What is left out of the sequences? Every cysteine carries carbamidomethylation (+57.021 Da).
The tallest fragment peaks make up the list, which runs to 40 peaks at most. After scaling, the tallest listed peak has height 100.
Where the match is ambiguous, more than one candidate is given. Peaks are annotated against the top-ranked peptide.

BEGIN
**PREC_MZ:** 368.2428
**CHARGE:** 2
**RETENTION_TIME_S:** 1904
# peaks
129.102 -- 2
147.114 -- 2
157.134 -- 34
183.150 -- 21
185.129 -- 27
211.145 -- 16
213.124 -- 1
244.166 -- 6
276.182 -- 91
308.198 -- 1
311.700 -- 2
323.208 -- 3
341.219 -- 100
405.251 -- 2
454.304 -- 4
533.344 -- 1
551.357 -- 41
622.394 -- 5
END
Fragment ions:
129.102	y1-H2O
147.114	y1
157.134	a2
183.150	PI-CO internal
185.129	b2
211.145	PI internal
244.166	y2
276.182	y5 2+
308.198	PIP internal
311.700	y6 2+
323.208	y3-H2O
341.219	y3
405.251	PIPP internal
454.304	y4
551.357	y5
622.394	y6
Likeliest peptide: LAPIPPK
Probability correct: 0.99
Monoisotopic mass: 734.4691 Da | Precursor mass error: +2.7 ppm | Intensity explained: 99% | Source protein: Rho GTPase-activating protein 44 (ARHGAP44, Q17R89) | Protein positions: 651-657 | Organism: Homo sapiens

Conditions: In terms of species, the sample is from Homo sapiens. The enzyme used for digestion was trypsin. Tandem mass spectra were obtained by HCD.